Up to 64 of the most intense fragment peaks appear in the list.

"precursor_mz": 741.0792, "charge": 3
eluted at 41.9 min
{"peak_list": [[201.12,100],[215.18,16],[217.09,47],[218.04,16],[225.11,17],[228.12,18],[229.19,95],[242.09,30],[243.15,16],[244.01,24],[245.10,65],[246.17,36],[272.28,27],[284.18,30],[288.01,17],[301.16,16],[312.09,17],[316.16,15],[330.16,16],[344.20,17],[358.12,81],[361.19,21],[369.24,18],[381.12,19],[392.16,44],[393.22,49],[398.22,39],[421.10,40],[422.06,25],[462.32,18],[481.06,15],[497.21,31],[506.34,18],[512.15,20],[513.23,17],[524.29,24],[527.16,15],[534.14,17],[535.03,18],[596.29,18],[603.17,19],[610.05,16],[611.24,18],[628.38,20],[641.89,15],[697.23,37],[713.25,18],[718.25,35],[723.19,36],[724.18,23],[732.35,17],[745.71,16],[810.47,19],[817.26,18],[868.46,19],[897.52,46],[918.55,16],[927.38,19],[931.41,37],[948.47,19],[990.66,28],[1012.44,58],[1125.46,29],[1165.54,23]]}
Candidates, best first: no reliable match
Measured neutral mass: 2220.216 Da

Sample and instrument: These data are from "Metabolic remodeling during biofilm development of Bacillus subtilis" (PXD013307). Source species: Bacillus subtilis subsp. subtilis NCIB 3610 = ATCC 6051 = DSM 10. Experimental condition: strain: NCIB 3610; material: pellicle biofilm cells; time: 28 h. Digestion: trypsin. Ion dissociation was performed by HCD. Expect fragment mass errors of up to 0.5 m/z.